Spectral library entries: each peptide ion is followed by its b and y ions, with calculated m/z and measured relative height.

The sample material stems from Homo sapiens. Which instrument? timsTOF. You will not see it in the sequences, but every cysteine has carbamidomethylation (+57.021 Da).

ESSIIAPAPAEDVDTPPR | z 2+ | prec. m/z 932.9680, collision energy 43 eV
369.224/820 [y3]
417.198/583 [b4]
530.282/856 [b5]
601.319/773 [b6]
698.372/714 [b7]
769.409/999 [b8]
928.437/690 [y8]
937.499/583 [b10]
1066.542/785 [b11]
1096.527/595 [y10]
1167.564/749 [y11]
1264.617/701 [y12]

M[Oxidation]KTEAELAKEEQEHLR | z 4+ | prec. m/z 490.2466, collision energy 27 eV
276.138/341 [b2]
288.203/370 [y2]
289.136/551 [b5^2]
341.685/570 [y5^2]
425.262/448 [y3]
470.728/448 [y7^2]
506.228/273 [b4]
534.775/721 [y8^2]
554.305/312 [y4]
570.294/999 [y9^2]
626.836/453 [y10^2]
682.363/473 [y5]
706.308/239 [b6]
726.876/351 [y12^2]
811.406/331 [y6]
819.392/356 [b7]
890.429/97 [b8]
940.448/512 [y7]
1018.524/229 [b9]
1252.664/400 [y10]

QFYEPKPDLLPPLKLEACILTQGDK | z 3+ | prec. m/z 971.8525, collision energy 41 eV
568.240/203 [b4]
661.352/999 [y6]
664.848/690 [b11^2]
688.366/796 [y12^2]
841.961/583 [y15^2]
1005.503/212 [y9]
1061.085/690 [y19^2]
1134.546/645 [y10]
1173.659/407 [y21^2]
1231.636/398 [b10]
1247.630/212 [y11]

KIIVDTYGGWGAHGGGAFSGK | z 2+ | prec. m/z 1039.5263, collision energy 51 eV
438.235/270 [y4]
454.339/549 [b4]
509.272/441 [y5]
569.366/306 [b5]
623.315/324 [y7]
670.413/720 [b6]
817.395/999 [y9]
833.477/162 [b7]
888.432/315 [y10]
890.498/468 [b8]
945.454/306 [y11]
947.520/378 [b9]
1188.554/423 [y13]
1245.576/459 [y14]
1509.687/369 [y16]

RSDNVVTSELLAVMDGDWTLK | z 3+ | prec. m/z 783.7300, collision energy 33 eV
494.738/915 [b9^2]
532.758/999 [y9^2]
551.280/314 [b10^2]
572.279/664 [b5]
607.822/510 [b11^2]
643.341/587 [b12^2]
692.875/671 [b13^2]
719.372/901 [y6]
772.395/517 [b7]
834.399/517 [y7]
965.440/587 [y8]
988.469/433 [b9]
1045.497/580 [b19^2]
1064.508/245 [y9]
1101.553/175 [b10]
1135.545/615 [y10]
1248.629/238 [y11]

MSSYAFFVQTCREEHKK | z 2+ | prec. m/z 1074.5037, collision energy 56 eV
275.208/561 [y2]
306.112/999 [b3]
412.267/430 [y3]
469.175/246 [b4]
540.212/77 [b5]
687.281/69 [b6]
826.453/461 [y6]
933.417/184 [b8]
986.484/461 [y7]
1087.531/69 [y8]
1215.590/353 [y9]
1314.658/392 [y10]
1461.727/92 [y11]

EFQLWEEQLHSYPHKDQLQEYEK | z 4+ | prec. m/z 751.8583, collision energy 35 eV
276.155/512 [y2]
405.177/448 [b3]
518.261/519 [b4]
568.261/160 [y4]
590.796/655 [y9^2]
659.325/999 [y10^2]
696.320/631 [y5]
789.383/831 [y12^2]
832.899/512 [y13^2]
901.429/304 [y14^2]
937.463/368 [y7]
957.971/599 [y15^2]
1022.000/616 [y16^2]
1034.482/671 [b16^2]
1052.490/312 [y8]
1086.521/431 [y17^2]
1151.043/392 [y18^2]
1180.584/480 [y9]
1244.082/695 [y19^2]

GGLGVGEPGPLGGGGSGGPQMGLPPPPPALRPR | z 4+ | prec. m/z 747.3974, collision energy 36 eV
441.246/731 [b6]
500.806/621 [y9^2]
549.333/554 [y10^2]
570.288/193 [b7]
605.875/604 [y11^2]
634.385/378 [y12^2]
699.906/504 [y13^2]
709.447/227 [y6]
763.935/923 [y14^2]
806.500/739 [y7]
840.972/755 [y16^2]
903.552/235 [y8]
934.499/999 [b11]
1160.621/705 [y25^2]
1306.639/327 [b17]

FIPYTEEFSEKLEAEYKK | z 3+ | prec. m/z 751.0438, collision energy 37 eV
275.208/618 [y2]
438.271/582 [y3]
750.883/639 [y12^2]
767.393/172 [y6]
865.928/999 [y14^2]
880.477/568 [y7]
947.459/453 [y15^2]
995.986/518 [y16^2]
1008.572/518 [y8]
1052.528/496 [y17^2]
1114.509/194 [b9]

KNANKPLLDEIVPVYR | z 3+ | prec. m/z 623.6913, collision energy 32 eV
428.225/423 [b4]
437.251/999 [y3]
534.303/588 [y4]
552.308/76 [y9^2]
633.372/311 [y5]
721.424/441 [y12^2]
746.456/270 [y6]
813.964/623 [y14^2]
847.977/494 [b15^2]
870.986/341 [y15^2]
875.499/411 [y7]
990.525/282 [y8]
1313.746/347 [y11]

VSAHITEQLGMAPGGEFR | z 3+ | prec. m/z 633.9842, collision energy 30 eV
331.666/766 [y6^2]
395.204/708 [b4]
433.722/679 [b8^2]
490.264/989 [b9^2]
508.251/301 [y4]
508.288/223 [b5]
518.775/999 [b10^2]
565.273/650 [y5]
584.295/359 [b11^2]
609.336/689 [b6]
662.326/960 [y6]
733.363/107 [y7]
864.403/747 [y8]
866.437/592 [b8]
921.425/514 [y9]
979.521/184 [b9]
1036.542/252 [b10]
1167.583/514 [b11]

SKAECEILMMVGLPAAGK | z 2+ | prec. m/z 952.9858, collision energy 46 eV
216.134/173 [b2]
287.171/239 [b3]
346.208/181 [y4]
416.214/164 [b4]
443.261/999 [y5]
556.345/222 [y6]
576.245/204 [b5]
613.367/452 [y7]
705.287/204 [b6]
712.435/204 [y8]
818.371/207 [b7]
843.476/259 [y9]
931.455/121 [b8]
974.516/472 [y10]
1062.496/219 [b9]
1087.600/124 [y11]
1193.536/112 [b10]
1200.684/207 [y12]
1292.605/132 [b11]
1329.727/176 [y13]
1349.626/190 [b12]
1462.710/78 [b13]
1489.758/78 [y14]

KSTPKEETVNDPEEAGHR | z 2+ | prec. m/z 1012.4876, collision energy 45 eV
440.236/999 [y4]
542.330/821 [b5]
795.374/455 [y7]
901.463/133 [b8]
1229.601/477 [b11]
1353.603/544 [y12]